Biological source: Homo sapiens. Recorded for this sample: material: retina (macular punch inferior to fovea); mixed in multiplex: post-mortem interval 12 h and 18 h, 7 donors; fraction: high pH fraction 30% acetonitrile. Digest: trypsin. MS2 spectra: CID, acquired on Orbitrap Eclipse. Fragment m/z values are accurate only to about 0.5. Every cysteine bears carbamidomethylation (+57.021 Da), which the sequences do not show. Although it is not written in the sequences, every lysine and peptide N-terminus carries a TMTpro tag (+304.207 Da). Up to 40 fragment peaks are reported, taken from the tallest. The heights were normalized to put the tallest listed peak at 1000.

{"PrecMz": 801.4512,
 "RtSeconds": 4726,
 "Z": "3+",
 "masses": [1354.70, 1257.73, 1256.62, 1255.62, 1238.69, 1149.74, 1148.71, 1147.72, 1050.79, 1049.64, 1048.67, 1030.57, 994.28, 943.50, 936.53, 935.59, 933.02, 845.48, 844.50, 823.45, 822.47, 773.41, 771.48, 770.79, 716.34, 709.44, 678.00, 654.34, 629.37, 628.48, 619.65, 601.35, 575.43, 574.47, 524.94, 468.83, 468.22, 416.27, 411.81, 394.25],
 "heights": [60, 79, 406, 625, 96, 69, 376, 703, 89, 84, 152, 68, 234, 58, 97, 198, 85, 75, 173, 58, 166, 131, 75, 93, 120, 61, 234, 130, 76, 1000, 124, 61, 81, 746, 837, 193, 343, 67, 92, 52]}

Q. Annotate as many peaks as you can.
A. y3 416.27, y5 601.35, y6 716.34, y7 844.50, y8 943.50, y9 1030.57, y11 1255.62, y11(2+) 628.48, y12 1354.70, b4 709.44, b5 822.47, b5(2+) 411.81, b6 935.59, b6(2+) 468.22, b7 1048.67, b7(2+) 524.94, b8 1147.72, b8(2+) 574.47, b16(2+) 994.28, b17(2+) 1050.79, y12(2+) or b10-H2O(2+) 678.00, b5 13C 823.45, y7 13C 845.48, b6 13C 936.53, b7 13C 1049.64, b8 13C 1148.71, y11 13C 1256.62

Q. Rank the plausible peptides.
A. SYPGLLIVPQSVQDNALQR
Certainty: 0.99

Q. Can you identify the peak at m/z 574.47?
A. m/z 574.47 is assigned as b8(2+), that is, the first 8 residues (SYPGLLIV), charge 2+.

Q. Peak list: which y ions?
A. y3, y5, y6, y7, y8, y9, y11 and y12.